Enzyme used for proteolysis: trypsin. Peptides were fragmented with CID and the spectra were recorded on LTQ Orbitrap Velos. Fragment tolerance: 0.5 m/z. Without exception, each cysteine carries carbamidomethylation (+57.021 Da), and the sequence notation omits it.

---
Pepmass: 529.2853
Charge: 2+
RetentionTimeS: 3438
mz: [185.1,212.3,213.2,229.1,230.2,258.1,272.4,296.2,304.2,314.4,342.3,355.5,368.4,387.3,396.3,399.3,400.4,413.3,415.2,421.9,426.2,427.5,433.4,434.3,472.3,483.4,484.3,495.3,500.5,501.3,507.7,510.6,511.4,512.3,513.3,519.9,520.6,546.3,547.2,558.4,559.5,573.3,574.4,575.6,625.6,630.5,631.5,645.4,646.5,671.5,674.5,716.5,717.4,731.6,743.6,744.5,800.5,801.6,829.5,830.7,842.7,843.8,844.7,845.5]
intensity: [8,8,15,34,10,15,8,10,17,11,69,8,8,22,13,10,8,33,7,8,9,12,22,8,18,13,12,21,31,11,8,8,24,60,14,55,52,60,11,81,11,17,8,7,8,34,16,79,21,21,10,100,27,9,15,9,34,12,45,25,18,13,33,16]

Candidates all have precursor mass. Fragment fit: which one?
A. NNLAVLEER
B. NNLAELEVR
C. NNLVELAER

A
Totals of matched b and y ions: 13 for A, 8 for B and 7 for C.

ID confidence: confident
Ion assignments:
| m/z | ion |
|---|---|
| 716.5 | y6 |
| 645.4 | y5 |
| 342.3 | b3 |
| 512.3 | b5 |
| 546.3 | y4 |
| 519.9 | precursor-H2O 2+ |
| 829.5 | y7 |
| 229.1 | b2 |
| 413.3 | b4 |
| 717.4 | y6 13C |
| 830.7 | y7 13C |
| 433.4 | y3 |
| 495.3 | b5-NH3 |
| 646.5 | y5 13C |
| 472.3 | y8 2+ |
| 304.2 | y2 |
| 513.3 | b5 13C |
| 396.3 | b4-NH3 |
| 547.2 | y4 13C |
| 625.6 | b6 |
| 212.3 | b2-NH3 |
| 434.3 | y3 13C |